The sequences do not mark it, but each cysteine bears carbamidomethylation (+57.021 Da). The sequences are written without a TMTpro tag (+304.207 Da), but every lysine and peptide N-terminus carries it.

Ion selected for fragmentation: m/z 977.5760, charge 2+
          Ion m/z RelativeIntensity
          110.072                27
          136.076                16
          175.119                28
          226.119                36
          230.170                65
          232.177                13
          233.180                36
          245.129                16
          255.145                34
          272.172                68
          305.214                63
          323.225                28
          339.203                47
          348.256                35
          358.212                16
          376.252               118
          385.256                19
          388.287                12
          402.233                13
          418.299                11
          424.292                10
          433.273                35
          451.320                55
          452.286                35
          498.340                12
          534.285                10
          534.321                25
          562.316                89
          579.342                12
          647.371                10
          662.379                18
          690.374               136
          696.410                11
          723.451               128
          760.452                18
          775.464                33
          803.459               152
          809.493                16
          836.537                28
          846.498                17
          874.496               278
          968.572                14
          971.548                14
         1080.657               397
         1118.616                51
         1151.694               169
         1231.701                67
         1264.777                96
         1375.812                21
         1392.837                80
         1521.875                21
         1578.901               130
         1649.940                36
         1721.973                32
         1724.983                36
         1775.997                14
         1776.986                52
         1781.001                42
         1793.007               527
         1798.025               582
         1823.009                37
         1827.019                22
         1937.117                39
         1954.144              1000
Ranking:
1. AGEQLAPFLPQLLPR, firm, 99%
Elemental formula: C85[13C]7H149N21[15N]2O23; Calculated mass: 1953.1372 Da; Backbone bonds with an ion: 13 of 14; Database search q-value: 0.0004; Protein match: Proteasome adapter and scaffold protein ECM29 isoform X1 (ECPAS, A0A9F2KW61); Protein positions: 1122-1136; Species: Python bivittatus; Neutral mass: 1953.137 Da; Order not shown by the fragments: P10-Q11
Peak labels:
y1	175.119
y2	272.172
y3	385.256
y4	498.340
y6	723.451
y7	836.537
y9	1080.657
y10	1151.694
y11	1264.777
y12	1392.837
y13	1521.875
y14	1578.901
b1	376.252
b2	433.273
b3	562.316
b4	690.374
b5	803.459
b6	874.496
b7	971.548
b8	1118.616
b9	1231.701
y2-NH3	255.145
y12-NH3	1375.812
a1	348.256
a3	534.321
a4	662.379
a5	775.464
a6	846.498
p-H2O^2	968.572
p	1954.144
internal-PQ	226.119
internal-PF	245.129
internal-LPQ	339.203
internal-PFL	358.212
internal-LPQL	452.286
internal-PFLPQL	696.410
tag ion	305.214

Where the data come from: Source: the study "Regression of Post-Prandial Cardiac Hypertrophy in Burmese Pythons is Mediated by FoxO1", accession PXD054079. Derived from Python bivittatus. Sample details: material: heart ventricle tissue; mixed: pooled feeding timepoints (TMT multiplex). The proteins were cleaved with trypsin. The peptides were measured on Q Exactive HF-X. Processing: isotope clusters collapsed and converted to charge 1; other peaks left as measured.